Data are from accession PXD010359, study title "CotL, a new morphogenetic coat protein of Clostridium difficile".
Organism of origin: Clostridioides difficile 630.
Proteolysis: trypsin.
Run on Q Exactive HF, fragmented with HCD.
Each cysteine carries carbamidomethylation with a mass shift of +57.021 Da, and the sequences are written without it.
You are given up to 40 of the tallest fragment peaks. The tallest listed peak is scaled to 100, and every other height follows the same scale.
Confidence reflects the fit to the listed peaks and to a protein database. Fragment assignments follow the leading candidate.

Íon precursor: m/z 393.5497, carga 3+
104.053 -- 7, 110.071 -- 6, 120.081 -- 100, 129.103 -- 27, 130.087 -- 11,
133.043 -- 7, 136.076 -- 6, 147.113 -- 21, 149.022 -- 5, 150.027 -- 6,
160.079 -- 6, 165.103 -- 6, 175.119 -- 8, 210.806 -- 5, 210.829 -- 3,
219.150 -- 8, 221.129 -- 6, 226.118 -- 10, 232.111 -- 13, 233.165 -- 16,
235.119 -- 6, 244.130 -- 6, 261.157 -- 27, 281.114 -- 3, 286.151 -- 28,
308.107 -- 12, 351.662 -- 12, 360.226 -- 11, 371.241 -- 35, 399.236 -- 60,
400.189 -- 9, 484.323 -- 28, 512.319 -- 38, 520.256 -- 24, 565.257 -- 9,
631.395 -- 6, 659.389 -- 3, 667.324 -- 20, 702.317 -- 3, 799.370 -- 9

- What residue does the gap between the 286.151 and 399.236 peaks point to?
  The difference is 113.085, which corresponds to leucine or isoleucine (L/I), residue mass 113.084.

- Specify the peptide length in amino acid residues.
  9 residues long.

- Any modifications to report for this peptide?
  No.

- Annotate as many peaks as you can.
  147.113 y1 +K; 261.157 y2 +N; 360.226 y3 +V; 520.256 y4 +C; 667.324 y5 +F; 286.151 b2 +RE; 399.236 b3 +I; 512.319 b4 +I; 659.389 b5 +F; 129.103 y1-H2O; 130.087 y1-NH3; 244.130 y2-NH3; 371.241 a3; 484.323 a4; 631.395 a5; 308.107 int FC; 120.081 immonium F; 133.043 immonium C(cam)

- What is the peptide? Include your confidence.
  REIIFCVNK (0.99)

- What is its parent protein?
  Sporulation protein (CD630_27170, Q183F0), residues 181 to 189.

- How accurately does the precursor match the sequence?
  The computed m/z is 393.5499; the error is therefore -0.4 ppm.

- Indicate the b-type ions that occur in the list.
  b2, b3, b4 and b5.

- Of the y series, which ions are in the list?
  y1, y2, y3, y4 and y5.